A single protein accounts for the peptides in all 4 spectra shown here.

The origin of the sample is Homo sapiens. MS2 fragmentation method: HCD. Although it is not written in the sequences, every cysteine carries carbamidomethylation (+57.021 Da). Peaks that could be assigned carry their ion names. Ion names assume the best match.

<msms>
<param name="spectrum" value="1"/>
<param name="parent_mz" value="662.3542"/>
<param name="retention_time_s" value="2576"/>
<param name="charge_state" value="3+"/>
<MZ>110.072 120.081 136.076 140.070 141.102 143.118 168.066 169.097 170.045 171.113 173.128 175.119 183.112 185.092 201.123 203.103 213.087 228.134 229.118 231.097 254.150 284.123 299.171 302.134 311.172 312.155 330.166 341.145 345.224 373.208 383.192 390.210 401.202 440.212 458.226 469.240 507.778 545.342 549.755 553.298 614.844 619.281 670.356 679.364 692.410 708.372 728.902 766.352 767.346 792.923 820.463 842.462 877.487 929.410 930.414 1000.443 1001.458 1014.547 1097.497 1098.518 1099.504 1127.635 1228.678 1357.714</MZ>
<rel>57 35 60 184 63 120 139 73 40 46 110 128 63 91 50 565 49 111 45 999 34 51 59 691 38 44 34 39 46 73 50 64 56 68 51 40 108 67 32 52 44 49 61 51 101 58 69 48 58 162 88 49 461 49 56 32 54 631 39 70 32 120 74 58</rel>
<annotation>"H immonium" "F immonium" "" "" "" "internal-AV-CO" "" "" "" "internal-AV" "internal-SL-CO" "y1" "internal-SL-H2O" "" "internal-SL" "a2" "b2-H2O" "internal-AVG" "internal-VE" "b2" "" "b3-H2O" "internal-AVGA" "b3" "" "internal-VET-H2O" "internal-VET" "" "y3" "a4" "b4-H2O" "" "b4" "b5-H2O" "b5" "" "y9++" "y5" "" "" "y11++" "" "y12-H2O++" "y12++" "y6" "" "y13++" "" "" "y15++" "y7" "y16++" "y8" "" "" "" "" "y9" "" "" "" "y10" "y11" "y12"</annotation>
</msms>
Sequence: TEAVGAVETIHGQFSLAVR (99%)

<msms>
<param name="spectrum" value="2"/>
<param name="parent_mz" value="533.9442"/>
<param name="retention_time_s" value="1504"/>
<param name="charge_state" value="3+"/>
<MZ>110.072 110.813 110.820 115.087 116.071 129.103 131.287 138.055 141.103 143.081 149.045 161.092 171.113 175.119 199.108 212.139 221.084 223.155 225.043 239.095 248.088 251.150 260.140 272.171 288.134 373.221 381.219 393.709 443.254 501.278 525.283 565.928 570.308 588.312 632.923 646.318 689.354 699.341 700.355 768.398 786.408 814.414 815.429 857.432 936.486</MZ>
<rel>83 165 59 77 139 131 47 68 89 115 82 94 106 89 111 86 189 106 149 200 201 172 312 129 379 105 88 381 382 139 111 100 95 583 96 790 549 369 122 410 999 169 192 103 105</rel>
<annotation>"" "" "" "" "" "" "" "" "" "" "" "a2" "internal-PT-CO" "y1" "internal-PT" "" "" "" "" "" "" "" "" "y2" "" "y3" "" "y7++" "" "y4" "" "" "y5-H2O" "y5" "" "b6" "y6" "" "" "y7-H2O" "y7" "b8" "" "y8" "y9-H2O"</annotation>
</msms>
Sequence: STTKPMPAPTSQTPR (99%)

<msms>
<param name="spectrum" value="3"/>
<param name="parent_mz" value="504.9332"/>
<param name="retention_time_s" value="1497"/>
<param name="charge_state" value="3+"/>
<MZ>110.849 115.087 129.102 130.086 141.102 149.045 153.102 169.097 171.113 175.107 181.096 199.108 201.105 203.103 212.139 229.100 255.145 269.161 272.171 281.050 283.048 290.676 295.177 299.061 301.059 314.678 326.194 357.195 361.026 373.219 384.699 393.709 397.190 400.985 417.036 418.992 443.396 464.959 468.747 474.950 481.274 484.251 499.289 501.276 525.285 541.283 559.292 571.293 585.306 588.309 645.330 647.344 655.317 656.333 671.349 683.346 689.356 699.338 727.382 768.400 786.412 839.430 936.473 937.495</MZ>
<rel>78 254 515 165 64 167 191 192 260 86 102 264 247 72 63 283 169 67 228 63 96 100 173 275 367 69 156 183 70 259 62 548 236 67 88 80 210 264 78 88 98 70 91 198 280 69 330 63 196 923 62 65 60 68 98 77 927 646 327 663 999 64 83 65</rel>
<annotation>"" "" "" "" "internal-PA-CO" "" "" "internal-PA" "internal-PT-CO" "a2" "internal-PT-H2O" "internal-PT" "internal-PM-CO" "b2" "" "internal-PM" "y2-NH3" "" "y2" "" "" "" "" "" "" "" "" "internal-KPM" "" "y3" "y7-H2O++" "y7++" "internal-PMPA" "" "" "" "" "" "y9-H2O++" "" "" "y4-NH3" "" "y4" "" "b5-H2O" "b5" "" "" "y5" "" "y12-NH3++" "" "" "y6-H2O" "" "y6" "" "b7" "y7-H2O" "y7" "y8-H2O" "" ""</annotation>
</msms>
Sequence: TTKPMPAPTSQTPR (99%)

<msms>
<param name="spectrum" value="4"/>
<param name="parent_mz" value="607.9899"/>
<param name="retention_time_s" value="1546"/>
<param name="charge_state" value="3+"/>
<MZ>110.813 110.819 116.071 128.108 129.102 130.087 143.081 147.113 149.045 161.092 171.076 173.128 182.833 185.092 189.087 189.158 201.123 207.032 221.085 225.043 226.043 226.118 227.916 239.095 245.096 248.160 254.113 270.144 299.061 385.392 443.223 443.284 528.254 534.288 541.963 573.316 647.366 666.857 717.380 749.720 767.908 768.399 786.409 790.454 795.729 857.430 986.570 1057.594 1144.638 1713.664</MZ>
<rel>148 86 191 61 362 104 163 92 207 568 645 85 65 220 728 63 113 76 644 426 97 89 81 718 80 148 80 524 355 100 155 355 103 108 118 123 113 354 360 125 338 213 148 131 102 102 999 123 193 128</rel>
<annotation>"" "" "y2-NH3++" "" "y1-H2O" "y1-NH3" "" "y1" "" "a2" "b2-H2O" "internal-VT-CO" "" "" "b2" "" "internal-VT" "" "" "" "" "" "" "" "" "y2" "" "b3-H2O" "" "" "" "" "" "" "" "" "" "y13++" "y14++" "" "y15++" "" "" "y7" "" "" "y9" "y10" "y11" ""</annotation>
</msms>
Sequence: TSVTTSTSAPVRPTSTTK (99%)

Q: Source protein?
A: Ly6/PLAUR domain-containing protein 3 (LYPD3, O95274).

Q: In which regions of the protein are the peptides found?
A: TEAVGAVETIHGQFSLAVR (62-80), TSVTTSTSAPVRPTSTTK (253-270), STTKPMPAPTSQTPR (267-281), TTKPMPAPTSQTPR (268-281).

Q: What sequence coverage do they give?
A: Out of 346 residues, 48; that is 14%.